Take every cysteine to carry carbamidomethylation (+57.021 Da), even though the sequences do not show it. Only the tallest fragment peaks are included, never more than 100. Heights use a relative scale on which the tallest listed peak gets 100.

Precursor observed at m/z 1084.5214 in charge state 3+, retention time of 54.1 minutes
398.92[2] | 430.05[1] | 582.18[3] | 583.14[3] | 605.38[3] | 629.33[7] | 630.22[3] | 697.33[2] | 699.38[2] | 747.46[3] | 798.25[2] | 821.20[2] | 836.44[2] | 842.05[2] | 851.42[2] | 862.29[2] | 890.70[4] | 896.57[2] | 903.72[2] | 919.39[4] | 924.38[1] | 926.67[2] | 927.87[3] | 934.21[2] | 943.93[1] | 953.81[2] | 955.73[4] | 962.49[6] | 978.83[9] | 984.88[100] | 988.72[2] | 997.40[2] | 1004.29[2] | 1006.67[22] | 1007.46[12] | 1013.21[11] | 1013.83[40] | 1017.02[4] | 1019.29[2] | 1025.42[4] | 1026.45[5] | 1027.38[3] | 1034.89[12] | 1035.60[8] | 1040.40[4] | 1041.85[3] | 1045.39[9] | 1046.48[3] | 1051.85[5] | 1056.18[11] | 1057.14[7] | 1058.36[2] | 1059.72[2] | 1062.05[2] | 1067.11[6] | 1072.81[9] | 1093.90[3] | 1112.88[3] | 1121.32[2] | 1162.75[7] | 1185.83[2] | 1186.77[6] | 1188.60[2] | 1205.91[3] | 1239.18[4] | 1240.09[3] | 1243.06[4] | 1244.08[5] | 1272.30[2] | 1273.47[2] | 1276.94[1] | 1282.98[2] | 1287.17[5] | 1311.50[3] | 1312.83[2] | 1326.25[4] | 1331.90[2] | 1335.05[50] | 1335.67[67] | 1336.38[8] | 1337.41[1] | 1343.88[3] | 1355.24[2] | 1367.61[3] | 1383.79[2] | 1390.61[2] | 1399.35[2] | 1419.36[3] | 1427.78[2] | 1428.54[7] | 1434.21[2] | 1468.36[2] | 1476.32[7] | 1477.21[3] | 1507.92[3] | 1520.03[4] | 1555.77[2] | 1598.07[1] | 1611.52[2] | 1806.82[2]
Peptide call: DPSPGQPSNFIVPFQEQAWQRPDGQ[Deamidated]PATR [very low]; DPSPGQPSNFIVPFQEQAWQ[Deamidated]RPDGQPATR [very low]; DPSPGQPSNFIVPFQEQ[Deamidated]AWQRPDGQPATR [very low]; DPSPGQPSNFIVPFQEQAWQRPDGQPATR at M+1 [very low]
Measured neutral mass: 3250.542 Da
Ion assignments, taking the likeliest candidate: 1006.67 is y(17)^2; 1056.18 is y(18)^2; 1186.77 is y(20)^2; 1287.17 is y(22)^2; 1335.67 is y(23)^2; 984.88 is y(26)^3; 1013.83 is y(27)^3; 582.18 is b(6); 978.83 is y(26)-H2O^3

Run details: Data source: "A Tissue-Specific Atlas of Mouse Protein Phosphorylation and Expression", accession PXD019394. The biological material was derived from Mus musculus. Sample conditions: run type: fraction series; material: testis; extract: phosphopeptides, SCX-IMAC enrichment; fraction: 8. Enzyme used for proteolysis: trypsin. Mass spectrometer LTQ Orbitrap, fragmentation CID. Fragment m/z values are accurate only to about 0.5.